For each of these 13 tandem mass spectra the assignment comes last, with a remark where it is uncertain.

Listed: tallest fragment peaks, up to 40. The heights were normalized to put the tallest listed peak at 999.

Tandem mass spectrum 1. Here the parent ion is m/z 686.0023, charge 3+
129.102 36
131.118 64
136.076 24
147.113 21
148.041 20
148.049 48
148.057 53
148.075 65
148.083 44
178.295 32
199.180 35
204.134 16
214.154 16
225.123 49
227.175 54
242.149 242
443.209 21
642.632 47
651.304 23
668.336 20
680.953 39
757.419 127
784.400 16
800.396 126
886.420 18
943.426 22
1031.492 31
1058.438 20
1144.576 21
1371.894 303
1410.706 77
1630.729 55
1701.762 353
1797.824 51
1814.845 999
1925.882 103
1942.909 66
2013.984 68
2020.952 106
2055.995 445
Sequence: LQIASDENYKDPTNLQGK, carrying a sodium ion in place of a proton (+21.982 Da) at an undetermined site
Estimated confidence: weak
Alternatives: none in contention
Neutral mass: 2054.985 Da
Annotated peaks: 1814.845 is y16, 2055.995 is p, 1701.762 is y15, 242.149 is b2, 757.419 is y7, 1925.882 is y17-NH3, 1942.909 is y17, 1630.729 is y14, 1797.824 is y16-NH3, 225.123 is b2-NH3, 129.102 is y1-H2O, 136.076 is imm. Y, 147.113 is y1, 204.134 is y2, 214.154 is a2

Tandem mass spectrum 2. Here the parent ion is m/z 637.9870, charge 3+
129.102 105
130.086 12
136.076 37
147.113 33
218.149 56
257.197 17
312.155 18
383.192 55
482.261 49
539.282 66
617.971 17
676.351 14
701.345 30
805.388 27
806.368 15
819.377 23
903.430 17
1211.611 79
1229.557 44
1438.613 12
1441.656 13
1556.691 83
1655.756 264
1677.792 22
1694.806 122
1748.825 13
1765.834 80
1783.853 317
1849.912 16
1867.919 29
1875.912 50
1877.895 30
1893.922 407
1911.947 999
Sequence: KKVDDDLGTIESLEEAK with a sodium ion in place of a proton (+21.982 Da) (unlocalised)
Estimated confidence: strong
Alternatives: none in contention
Organism: Homo sapiens | Neutral mass: 1910.939 Da
Annotated peaks: 1911.947 is p, 1783.853 is y16, 1655.756 is y15, 1694.806 is b15, 129.102 is b2++, 1556.691 is y14, 1765.834 is b16, 1211.611 is y11, 218.149 is y2, 147.113 is y1, 701.345 is b6, 819.377 is y15-H2O++, 1677.792 is b15-NH3, 257.197 is b2, 676.351 is y6, 1748.825 is b16-NH3, 1441.656 is y13, 130.086 is y1-NH3

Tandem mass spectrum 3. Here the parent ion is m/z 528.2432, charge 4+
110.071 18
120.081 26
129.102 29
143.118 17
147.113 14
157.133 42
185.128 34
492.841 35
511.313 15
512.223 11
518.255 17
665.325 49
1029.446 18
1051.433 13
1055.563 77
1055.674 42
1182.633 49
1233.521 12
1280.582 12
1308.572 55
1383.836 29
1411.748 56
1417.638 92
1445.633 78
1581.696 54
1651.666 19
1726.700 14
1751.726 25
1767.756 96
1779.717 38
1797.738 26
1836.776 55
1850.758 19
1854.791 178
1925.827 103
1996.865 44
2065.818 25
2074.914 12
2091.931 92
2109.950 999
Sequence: LAASGEGGLQELSGHFENQK and a calcium ion in place of two protons (+37.947 Da), position not fixed by the fragments
Estimated confidence: strong
Alternatives: none in contention
Organism: Homo sapiens | Neutral mass: 2108.944 Da
Annotated peaks: 2109.950 is p, 1854.791 is y17, 1925.827 is y18, 1767.756 is y16, 1417.638 is a15, 1445.633 is b15, 1308.572 is b14, 1836.776 is y17-H2O, 1581.696 is y14, 665.325 is y5, 1996.865 is y19, 157.133 is a2, 185.128 is b2, 129.102 is y1-H2O, 120.081 is imm. F, 110.071 is imm. H, 518.255 is y4, 147.113 is y1, 1051.433 is b11, 1280.582 is a14

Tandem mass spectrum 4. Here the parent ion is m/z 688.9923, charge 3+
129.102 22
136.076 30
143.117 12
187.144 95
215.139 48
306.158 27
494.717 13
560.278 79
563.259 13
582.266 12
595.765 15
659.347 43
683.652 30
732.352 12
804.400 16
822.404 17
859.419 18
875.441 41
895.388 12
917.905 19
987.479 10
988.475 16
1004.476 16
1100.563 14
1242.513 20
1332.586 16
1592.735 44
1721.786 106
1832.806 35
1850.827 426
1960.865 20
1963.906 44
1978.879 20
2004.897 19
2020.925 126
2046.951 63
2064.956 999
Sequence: no confident match
Neutral mass: 2063.955 Da

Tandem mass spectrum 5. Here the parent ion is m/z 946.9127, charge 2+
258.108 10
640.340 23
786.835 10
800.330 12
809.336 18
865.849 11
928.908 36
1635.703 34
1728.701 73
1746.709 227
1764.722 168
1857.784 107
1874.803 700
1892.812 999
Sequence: EQLEEEEEAKHNLEK plus a calcium ion in place of two protons (+37.947 Da), site not determined
Estimated confidence: weak
Alternatives: none in contention
Neutral mass: 1891.811 Da
Annotated peaks: 1892.812 is p, 1746.709 is b14, 1728.701 is b14-H2O, 1635.703 is y13, 640.340 is y5, 809.336 is b13++, 800.330 is b13-H2O++, 258.108 is b2

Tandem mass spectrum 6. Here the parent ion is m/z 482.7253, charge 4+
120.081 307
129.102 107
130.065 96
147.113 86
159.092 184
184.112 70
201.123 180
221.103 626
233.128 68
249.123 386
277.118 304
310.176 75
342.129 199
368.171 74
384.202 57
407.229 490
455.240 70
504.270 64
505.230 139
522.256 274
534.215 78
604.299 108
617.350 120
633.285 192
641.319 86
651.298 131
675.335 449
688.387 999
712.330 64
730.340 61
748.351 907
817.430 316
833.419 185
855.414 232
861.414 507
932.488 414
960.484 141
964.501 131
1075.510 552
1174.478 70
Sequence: [Carbamidomethyl]-HMFHVAWVDPEDPYK
Estimated confidence: very weak
Alternatives: HMFHVAWVD[Carbamidomethyl]PEDPYK [very weak]; H[Carbamidomethyl]MFHVAWVDPEDPYK [very weak]
Neutral mass: 1926.872 Da
Annotated peaks for the first candidate: 748.351 is y6, 407.229 is y3, 120.081 is imm. F, 522.256 is y4, 342.129 is internal DPE, 633.285 is y5-H2O, 159.092 is imm. W, 505.230 is y4-NH3, 651.298 is y5, 129.102 is y1-H2O, 147.113 is y1, 310.176 is y2, 455.240 is internal FHVA, 730.340 is y6-H2O, 384.202 is internal FHV

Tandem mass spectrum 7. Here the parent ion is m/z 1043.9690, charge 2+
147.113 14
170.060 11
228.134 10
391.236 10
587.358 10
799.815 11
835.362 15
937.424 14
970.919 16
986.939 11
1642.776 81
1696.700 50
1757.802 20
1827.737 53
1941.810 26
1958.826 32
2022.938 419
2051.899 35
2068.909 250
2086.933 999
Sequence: DVDDGLQAAEEVGYPVMIK plus a calcium ion in place of two protons (+37.947 Da), site not determined
Estimated confidence: weak
Alternatives: none in contention
Neutral mass: 2085.923 Da
Annotated peaks: 2086.933 is p, 1642.776 is y15, 1827.737 is b17, 1696.700 is b16, 1757.802 is y16, 147.113 is y1, 587.358 is y5, 391.236 is y3

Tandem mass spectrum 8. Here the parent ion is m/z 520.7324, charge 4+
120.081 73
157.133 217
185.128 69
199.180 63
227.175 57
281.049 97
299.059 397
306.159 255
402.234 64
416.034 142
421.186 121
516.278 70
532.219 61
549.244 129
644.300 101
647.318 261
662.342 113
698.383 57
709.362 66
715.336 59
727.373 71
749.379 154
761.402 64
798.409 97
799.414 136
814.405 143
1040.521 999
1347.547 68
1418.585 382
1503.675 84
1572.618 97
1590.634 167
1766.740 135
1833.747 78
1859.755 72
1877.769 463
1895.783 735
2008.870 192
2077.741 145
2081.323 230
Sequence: ALEEETKNHEAQIQDMR with a calcium ion in place of two protons (+37.947 Da) (unlocalised)
Estimated confidence: weak
Alternatives: none in contention
Neutral mass: 2078.900 Da
Annotated peaks: 1895.783 is y15, 1877.769 is y15-H2O, 1418.585 is b12, 306.159 is y2, 157.133 is a2, 2008.870 is y16, 1766.740 is y14, 549.244 is y4, 421.186 is y3, 185.128 is b2, 532.219 is y4-NH3

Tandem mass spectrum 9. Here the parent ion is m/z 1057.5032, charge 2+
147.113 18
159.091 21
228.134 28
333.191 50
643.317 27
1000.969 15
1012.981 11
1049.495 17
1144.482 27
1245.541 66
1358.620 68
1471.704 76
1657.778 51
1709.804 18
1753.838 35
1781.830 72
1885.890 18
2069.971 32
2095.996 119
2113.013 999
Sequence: INTQWLLTS[Phospho]GTTEANAWK
Estimated confidence: weak
Alternatives: INTQWLLTSGTT[Phospho]EANAWK [very weak]; INTQWLLTSGT[Phospho]TEANAWK [very weak]
Neutral mass: 2112.992 Da
Annotated peaks for the first candidate: 1471.704 is y13, 1781.830 is b16, 1358.620 is y12, 1245.541 is y11, 1657.778 is y14, 333.191 is y2, 1753.838 is a16, 228.134 is b2, 643.317 is b5, 1144.482 is y10, 159.091 is imm. W, 147.113 is y1, 1000.969 is y17++

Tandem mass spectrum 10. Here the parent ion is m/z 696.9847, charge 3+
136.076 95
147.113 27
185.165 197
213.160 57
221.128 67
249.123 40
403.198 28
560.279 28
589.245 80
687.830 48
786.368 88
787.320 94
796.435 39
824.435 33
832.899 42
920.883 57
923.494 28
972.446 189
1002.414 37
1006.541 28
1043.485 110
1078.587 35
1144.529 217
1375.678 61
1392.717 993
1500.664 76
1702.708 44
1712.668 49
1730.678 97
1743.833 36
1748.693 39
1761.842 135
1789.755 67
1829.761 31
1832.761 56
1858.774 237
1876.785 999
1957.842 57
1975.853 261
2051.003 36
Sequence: IVSSSDVGHDEYSTQSLVK and a calcium ion in place of two protons (+37.947 Da), position not fixed by the fragments
Estimated confidence: weak
Alternatives: none in contention
Neutral mass: 2087.932 Da
Annotated peaks: 1876.785 is y17, 1975.853 is y18, 1858.774 is y17-H2O, 185.165 is a2, 1730.678 is b16, 136.076 is imm. Y, 1500.664 is y13, 1789.755 is y16, 1957.842 is y18-H2O, 213.160 is b2, 1712.668 is b16-H2O, 1702.708 is y15, 147.113 is y1

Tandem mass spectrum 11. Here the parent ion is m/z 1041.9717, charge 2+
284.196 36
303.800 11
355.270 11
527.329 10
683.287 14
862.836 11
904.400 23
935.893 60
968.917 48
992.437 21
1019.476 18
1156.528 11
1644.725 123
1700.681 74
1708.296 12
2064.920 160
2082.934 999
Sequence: VLAVNQENEHLMEDYEK with a sodium ion in place of a proton (+21.982 Da) (unlocalised)
Estimated confidence: strong
Alternatives: none in contention
Organism: Homo sapiens | Neutral mass: 2081.929 Da
Annotated peaks: 2082.934 is p, 1644.725 is b14, 1700.681 is y13, 935.893 is y15++, 968.917 is b16++, 284.196 is b3, 904.400 is b15++, 992.437 is y16++, 1019.476 is b9, 683.287 is y5, 1156.528 is b10

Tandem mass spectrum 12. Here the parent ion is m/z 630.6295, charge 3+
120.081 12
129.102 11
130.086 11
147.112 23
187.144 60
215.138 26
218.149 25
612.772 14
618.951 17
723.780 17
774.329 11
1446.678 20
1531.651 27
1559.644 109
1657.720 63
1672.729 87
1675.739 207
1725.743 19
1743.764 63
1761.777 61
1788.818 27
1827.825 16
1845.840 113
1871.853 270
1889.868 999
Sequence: TLNDMRQEYEQLIAK + a calcium ion in place of two protons (+37.947 Da) (site open)
Estimated confidence: strong
Alternatives: none in contention
Organism: Homo sapiens | Neutral mass: 1888.867 Da
Annotated peaks: 1889.868 is p, 1675.739 is y13, 1559.644 is b12, 1672.729 is b13, 1743.764 is b14, 1657.720 is y13-H2O, 187.144 is a2, 1788.818 is y14, 1531.651 is a12, 215.138 is b2, 218.149 is y2, 147.112 is y1, 1446.678 is y11, 1725.743 is b14-H2O, 723.780 is b11++, 129.102 is y1-H2O, 130.086 is y1-NH3

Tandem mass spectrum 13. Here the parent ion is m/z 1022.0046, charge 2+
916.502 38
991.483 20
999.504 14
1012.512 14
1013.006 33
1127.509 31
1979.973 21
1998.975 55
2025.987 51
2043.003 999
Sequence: IHNANPELTDGQIQAMLR with a sodium ion in place of a proton (+21.982 Da); the site is not settled
Estimated confidence: weak
Alternatives: none in contention
Neutral mass: 2041.995 Da
Annotated peaks: 2043.003 is p, 916.502 is y8, 1013.006 is p-H2O++, 1127.509 is b10

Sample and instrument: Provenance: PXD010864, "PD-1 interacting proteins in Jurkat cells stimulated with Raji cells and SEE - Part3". The sample was prepared from Homo sapiens. The proteins had been digested by trypsin. Measured on Orbitrap Fusion Lumos. These are deconvoluted peaks, so an ion of higher charge, the precursor included, can appear at its 1+ m/z.